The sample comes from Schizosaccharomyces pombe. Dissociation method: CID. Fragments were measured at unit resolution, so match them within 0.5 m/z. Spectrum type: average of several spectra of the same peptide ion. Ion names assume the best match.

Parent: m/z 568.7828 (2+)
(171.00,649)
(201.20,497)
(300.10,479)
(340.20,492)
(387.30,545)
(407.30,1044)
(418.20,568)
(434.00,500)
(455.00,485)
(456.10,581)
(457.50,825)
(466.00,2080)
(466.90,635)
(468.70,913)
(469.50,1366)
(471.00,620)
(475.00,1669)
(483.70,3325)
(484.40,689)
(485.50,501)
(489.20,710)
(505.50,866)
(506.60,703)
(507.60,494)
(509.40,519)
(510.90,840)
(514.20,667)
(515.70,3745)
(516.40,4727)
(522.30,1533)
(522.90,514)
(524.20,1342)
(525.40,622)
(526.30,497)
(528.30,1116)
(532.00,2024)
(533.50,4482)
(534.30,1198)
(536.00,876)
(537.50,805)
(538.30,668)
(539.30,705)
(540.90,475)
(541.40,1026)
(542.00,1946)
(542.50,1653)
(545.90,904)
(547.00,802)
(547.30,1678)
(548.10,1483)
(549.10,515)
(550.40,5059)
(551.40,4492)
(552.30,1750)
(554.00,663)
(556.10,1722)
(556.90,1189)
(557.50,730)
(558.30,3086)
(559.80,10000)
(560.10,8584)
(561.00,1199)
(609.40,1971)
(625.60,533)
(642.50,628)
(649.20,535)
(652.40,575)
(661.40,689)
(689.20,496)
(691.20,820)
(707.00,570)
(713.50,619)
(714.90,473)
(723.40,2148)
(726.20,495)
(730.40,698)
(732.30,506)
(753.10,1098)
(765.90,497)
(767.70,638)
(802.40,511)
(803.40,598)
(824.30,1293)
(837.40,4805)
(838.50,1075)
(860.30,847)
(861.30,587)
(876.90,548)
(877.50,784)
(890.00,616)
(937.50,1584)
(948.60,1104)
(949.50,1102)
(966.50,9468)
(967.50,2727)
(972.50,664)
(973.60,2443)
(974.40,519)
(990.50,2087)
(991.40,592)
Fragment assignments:
407.30 y3
522.30 y4
609.40 y5
723.40 y6
837.40 y7
966.50 y8
483.70 y8++
533.50 y9++
300.10 b3
528.30 b5
730.40 b7
877.50 b8
990.50 b9
860.30 b8-NH3
972.50 b9-H2O
559.80 precursor-H2O++
838.50 y7 M+1
861.30 b8-NH3 M+1
967.50 y8 M+1
991.40 b9 M+1
First choice: AVENNSDFIK [0.99]
Monoisotopic mass: 1135.5510 Da
Explained intensity: 35%
Bonds covered: 9 of 9
Protein match: Poly(A) RNA polymerase cid14 (cid14, Q9UTN3)
Location: 149-158
Residues the ladder does not order: none